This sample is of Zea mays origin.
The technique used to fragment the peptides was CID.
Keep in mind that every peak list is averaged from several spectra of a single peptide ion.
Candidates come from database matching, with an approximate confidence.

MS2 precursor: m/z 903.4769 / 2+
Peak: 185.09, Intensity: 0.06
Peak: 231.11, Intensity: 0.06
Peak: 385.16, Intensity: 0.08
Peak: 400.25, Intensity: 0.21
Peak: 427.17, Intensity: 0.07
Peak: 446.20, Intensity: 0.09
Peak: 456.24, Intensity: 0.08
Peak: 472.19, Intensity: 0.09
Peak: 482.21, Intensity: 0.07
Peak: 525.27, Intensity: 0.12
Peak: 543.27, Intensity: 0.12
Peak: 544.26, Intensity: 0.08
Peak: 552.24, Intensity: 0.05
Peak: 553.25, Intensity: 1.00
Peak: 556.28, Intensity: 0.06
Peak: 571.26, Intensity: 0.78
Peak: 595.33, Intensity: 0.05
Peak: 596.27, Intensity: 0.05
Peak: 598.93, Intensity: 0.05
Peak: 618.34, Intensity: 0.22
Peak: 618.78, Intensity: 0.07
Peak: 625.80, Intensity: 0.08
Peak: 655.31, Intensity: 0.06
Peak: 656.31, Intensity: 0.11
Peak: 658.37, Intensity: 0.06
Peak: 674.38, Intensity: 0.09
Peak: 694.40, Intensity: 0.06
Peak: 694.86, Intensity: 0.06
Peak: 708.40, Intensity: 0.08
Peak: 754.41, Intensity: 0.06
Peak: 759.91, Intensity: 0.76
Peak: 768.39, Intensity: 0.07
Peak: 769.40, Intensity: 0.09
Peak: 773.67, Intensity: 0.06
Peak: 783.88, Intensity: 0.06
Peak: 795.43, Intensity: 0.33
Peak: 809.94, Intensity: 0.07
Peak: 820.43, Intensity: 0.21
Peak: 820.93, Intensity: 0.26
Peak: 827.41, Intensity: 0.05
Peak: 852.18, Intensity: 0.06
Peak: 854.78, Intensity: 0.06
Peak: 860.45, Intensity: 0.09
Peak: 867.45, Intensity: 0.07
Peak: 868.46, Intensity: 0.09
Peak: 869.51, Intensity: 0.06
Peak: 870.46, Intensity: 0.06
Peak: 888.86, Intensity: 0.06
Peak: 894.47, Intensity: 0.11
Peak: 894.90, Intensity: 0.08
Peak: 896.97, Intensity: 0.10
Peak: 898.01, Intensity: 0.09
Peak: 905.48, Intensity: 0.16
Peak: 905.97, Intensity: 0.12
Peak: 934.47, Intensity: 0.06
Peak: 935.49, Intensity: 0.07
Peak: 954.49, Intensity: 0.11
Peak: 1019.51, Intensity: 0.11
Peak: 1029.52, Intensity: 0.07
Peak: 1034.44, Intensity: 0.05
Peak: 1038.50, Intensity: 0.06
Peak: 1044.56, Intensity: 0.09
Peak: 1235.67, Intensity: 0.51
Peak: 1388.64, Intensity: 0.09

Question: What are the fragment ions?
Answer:
| m/z | ion |
|---|---|
| 655.31 | y5 |
| 768.39 | y6 |
| 867.45 | y7 |
| 954.49 | y8 |
| 1235.67 | y11 |
| 618.34 | y11(2+) |
| 759.91 | y14(2+) |
| 795.43 | y15(2+) |
| 385.16 | b4 |
| 472.19 | b5 |
| 571.26 | b6 |
| 553.25 | b6-H2O |
| 543.27 | a6 |
| 894.47 | p-H2O(2+) |
| 185.09 | internal PS |

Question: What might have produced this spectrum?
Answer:
  SEAPSVPALSVISYVMR (very strong, 99%)

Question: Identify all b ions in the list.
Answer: b4, b5 and b6.